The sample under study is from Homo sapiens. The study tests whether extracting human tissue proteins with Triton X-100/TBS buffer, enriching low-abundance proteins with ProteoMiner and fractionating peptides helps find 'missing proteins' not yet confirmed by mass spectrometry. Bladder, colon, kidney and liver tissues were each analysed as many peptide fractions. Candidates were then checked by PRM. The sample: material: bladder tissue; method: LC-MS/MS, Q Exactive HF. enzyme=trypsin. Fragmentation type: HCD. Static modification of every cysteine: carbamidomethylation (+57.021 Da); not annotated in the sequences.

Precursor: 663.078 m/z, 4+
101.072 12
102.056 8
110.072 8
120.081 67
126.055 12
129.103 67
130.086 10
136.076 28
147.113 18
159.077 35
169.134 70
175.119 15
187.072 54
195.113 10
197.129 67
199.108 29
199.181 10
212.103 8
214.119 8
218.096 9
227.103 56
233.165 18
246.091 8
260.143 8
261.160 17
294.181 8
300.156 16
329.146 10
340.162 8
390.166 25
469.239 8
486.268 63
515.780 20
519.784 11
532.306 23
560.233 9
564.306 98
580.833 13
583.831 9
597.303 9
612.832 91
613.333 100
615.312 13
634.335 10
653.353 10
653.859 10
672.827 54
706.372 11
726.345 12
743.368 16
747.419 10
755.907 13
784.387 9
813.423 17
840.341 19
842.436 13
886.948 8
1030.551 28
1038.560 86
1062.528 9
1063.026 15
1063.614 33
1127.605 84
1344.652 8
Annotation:
101.072: immonium Q
102.056: immonium E
120.081: immonium F
129.103: y1-H2O
130.086: y1-NH3
136.076: immonium Y
147.113: y1
159.077: a2
187.072: b2
195.113: y3^2+
300.156: b3
329.146: int(DVN)
340.162: int(PNQ)
390.166: int(PEY)
469.239: y4-NH3
486.268: y4
519.784: y9^2+
583.831: y10^2+
597.303: y5-H2O
615.312: y5
706.372: y12^2+
726.345: y6-NH3
743.368: y6
755.907: y13^2+
813.423: y14^2+
842.436: y7
886.948: y15^2+
1038.560: y9
1062.528: y18^2+
1063.026: y18^2+ 13C
Possible identities:
1. DALPEYSTFDVNMKPVVQEPNQK | confident, 99%
Modified residues: none
Formula: C117H181N29O39S
Monoisotopic mass: 2648.2792 Da
Backbone bonds with an ion: 15 of 22
Protein match: Large ribosomal subunit protein bL19m (MRPL19, P49406)
Species: Homo sapiens
Neutral mass: 2648.283 Da